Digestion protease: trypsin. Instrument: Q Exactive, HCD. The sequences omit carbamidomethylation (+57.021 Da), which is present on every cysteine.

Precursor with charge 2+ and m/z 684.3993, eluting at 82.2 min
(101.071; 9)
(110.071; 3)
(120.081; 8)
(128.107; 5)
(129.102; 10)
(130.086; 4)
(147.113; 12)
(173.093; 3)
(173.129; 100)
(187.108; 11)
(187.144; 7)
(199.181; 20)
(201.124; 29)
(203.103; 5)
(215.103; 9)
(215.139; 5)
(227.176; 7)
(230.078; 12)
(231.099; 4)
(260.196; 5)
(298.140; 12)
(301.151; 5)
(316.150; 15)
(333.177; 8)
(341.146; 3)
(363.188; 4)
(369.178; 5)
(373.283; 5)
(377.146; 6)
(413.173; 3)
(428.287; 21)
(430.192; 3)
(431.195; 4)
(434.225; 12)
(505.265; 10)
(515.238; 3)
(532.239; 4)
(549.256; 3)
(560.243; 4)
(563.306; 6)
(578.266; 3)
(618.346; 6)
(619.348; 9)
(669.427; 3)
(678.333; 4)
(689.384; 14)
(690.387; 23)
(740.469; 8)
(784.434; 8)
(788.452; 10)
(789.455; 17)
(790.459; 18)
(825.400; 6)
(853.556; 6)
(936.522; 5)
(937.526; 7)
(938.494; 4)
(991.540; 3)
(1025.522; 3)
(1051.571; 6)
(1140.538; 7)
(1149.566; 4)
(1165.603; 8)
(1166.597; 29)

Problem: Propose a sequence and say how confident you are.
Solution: DVTAQIALQPALK [0.99]

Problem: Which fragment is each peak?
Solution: y1 = 147.113; y2 = 260.196; y4 = 428.287; y6 = 669.427; y7 = 740.469; y8 = 853.556; b2 = 215.103; b3 = 316.150; b5 = 515.238; y1-H2O = 129.102; y1-NH3 = 130.086; b3-H2O = 298.140; b4-H2O = 369.178; a2 = 187.108; imm. Q = 101.071

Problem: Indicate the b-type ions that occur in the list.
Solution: b2, b3 and b5.

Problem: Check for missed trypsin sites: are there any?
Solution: No site was missed.

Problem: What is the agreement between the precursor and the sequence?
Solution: We calculate m/z 684.3983, so the error is +1.5 ppm.